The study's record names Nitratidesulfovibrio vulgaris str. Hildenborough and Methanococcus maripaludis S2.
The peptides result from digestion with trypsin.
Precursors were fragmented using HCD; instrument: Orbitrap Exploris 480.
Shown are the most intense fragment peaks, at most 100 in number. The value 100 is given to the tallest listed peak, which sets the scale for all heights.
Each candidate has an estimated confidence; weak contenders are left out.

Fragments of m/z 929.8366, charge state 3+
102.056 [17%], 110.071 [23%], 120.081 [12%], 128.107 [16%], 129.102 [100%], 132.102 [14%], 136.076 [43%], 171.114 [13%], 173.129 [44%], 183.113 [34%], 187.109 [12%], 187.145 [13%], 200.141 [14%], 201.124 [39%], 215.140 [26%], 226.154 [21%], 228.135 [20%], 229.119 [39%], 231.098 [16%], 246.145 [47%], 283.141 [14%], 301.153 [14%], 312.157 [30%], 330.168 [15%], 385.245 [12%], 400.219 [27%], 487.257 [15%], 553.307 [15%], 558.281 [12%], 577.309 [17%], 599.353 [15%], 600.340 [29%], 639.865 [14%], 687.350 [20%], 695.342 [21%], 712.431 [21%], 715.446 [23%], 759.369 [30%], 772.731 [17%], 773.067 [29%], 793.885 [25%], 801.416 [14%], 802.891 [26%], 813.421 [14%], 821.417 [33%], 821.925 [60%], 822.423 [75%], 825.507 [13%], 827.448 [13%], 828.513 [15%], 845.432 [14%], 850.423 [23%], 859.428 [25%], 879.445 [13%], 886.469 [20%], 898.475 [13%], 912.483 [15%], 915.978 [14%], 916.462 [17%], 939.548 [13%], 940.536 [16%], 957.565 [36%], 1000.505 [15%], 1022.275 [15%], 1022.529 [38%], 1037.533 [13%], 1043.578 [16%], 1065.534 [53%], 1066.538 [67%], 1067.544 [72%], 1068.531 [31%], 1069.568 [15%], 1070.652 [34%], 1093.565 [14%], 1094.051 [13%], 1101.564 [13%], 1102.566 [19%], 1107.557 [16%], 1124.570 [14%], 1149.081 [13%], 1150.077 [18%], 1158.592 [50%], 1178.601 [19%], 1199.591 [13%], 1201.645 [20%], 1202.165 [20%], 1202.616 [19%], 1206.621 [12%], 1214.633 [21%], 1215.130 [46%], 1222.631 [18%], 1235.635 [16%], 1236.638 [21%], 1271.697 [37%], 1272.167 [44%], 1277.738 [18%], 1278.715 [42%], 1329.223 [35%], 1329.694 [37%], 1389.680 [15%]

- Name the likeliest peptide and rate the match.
  DGKVSLKNMETGEQSLIELKDILNI
Est. probability: 99%

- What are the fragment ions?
  102.056 → E immonium
132.102 → y1
228.135 → y2-H2O
229.119 → y2-NH3
246.145 → y2
283.141 → b3-H2O
301.153 → b3
400.219 → b4
487.257 → b5
600.340 → b6
695.342 → b13(2+)
715.446 → y6
759.369 → b14(2+)
793.885 → b15-H2O(2+)
802.891 → b15(2+)
828.513 → y7
850.423 → b16-H2O(2+)
859.428 → b16(2+)
915.978 → b17(2+)
939.548 → y8-H2O
940.536 → y8-NH3
957.565 → y8
1070.652 → y9
1102.566 → b10
1150.077 → b21-NH3(2+)
1158.592 → b21(2+)
1206.621 → b22-NH3(2+)
1215.130 → b22(2+)
1271.697 → b23(2+)
1389.680 → b13

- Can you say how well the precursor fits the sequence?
  With a calculated m/z of 929.8318, the error comes to +5.2 ppm.